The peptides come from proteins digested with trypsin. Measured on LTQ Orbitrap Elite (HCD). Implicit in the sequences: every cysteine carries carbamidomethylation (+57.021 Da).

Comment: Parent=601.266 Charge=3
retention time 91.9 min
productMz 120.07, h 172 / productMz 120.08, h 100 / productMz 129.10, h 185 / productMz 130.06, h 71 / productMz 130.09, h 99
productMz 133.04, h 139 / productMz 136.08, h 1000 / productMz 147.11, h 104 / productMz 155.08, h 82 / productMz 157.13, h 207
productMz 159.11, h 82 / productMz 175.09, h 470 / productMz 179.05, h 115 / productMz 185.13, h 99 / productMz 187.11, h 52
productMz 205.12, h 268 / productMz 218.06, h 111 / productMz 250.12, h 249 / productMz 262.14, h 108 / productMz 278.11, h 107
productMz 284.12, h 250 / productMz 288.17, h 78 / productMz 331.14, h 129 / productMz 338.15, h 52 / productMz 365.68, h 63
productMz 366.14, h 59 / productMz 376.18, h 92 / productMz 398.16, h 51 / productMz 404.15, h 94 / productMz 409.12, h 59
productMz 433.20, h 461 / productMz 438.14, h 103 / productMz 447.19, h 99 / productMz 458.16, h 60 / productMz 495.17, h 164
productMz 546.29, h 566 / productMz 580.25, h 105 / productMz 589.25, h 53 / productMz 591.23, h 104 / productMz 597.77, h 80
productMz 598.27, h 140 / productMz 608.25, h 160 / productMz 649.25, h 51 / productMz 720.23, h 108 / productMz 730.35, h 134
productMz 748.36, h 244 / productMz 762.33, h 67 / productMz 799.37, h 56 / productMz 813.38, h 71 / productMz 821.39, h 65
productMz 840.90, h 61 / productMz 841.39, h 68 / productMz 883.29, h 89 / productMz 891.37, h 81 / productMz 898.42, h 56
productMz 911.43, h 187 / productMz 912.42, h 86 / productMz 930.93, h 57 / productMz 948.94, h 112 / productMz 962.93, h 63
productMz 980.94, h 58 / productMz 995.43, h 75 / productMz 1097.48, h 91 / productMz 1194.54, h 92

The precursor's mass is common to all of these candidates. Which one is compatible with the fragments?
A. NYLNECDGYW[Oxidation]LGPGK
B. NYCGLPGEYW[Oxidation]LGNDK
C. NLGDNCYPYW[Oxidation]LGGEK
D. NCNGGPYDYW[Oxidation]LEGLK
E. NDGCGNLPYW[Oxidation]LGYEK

Result: B, NYCGLPGEYW[Oxidation]LGNDK. b and y ions that find a matching peak: 2 for A, 16 for B, 1 for C, 2 for D and 1 for E.

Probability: 0.90
Peak annotations: 129.10 y1-H2O | 130.09 y1-NH3 | 133.04 Imm-C(cam) | 136.08 Imm-Y | 147.11 y1 | 155.08 internal-PG | 218.06 internal-CG | 250.12 a2 | 262.14 y2 | 278.11 b2 | 284.12 internal-PGE | 331.14 internal-CGL | 365.68 y6-H2O++ | 376.18 y3 | 433.20 y4 | 438.14 b3 | 447.19 internal-PGEY | 495.17 b4 | 546.29 y5 | 580.25 a5 | 589.25 y10-NH3++ | 591.23 b5-NH3 | 597.77 y10++ | 608.25 b5 | 730.35 y6-H2O | 748.36 y6 | 762.33 b7 | 891.37 b8 | 911.43 y7 | 1097.48 y9 | 1194.54 y10